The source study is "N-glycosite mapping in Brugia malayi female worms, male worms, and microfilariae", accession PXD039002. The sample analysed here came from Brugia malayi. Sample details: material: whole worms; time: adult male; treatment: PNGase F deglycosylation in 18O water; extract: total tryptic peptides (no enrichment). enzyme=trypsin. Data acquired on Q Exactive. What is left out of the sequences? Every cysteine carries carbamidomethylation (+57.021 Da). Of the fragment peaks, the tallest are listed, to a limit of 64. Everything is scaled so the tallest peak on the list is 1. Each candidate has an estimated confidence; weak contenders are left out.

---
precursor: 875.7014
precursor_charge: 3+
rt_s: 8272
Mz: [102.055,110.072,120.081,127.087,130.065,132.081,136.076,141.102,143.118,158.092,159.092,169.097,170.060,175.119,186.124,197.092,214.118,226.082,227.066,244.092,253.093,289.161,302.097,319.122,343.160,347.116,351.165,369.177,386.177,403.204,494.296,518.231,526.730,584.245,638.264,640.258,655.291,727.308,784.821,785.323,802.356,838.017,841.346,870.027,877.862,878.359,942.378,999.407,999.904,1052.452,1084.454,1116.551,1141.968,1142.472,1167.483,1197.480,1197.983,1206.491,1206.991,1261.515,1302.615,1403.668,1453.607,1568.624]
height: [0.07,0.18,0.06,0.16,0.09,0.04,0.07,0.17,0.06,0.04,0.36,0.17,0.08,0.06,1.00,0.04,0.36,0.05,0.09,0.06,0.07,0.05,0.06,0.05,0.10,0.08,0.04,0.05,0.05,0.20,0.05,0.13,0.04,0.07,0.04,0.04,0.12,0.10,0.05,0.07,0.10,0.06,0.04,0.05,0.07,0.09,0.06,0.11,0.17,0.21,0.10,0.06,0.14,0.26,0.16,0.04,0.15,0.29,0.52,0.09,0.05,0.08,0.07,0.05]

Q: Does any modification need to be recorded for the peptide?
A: Reportable modification: yes; deamidation on N14.

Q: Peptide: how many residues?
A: The peptide has 22 residues.

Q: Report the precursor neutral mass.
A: Neutral mass: 2624.082 Da; formula: (m/z − 1.00728) × 3.

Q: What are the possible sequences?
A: NVEDGLNEWDGTQN[Deamidated]SYFHDNNR
Est. probability: 0.99

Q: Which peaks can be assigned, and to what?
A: 102.055 is imm. E | 110.072 is imm. H | 120.081 is imm. F | 136.076 is imm. Y | 158.092 is y1-NH3 | 159.092 is imm. W | 175.119 is y1 | 186.124 is a2 | 197.092 is b2-NH3 | 214.118 is b2 | 226.082 is int(NE-H2O) | 244.092 is int(NE) | 253.093 is int(HD) | 289.161 is y2 | 302.097 is int(EDG) | 343.160 is b3 | 386.177 is y3-NH3 | 403.204 is y3 | 518.231 is y4 | 526.730 is y8^2 | 584.245 is y9^2 | 638.264 is y5-NH3 | 655.291 is y5 | 727.308 is y12^2 | 784.821 is y13^2 | 785.323 is y13^2+i | 802.356 is y6 | 870.027 is parent-NH3^3 | 877.862 is y14^2 | 878.359 is y14^2+i | 942.378 is y15^2 | 999.407 is y16^2 | 999.904 is y16^2+i | 1052.452 is y8 | 1084.454 is y18^2 | 1141.968 is y19^2 | 1142.472 is y19^2+i | 1167.483 is y9 | 1197.480 is y20-H2O^2 | 1197.983 is y20-NH3^2 | 1206.491 is y20^2 | 1206.991 is y20^2+i | 1453.607 is y12 | 1568.624 is y13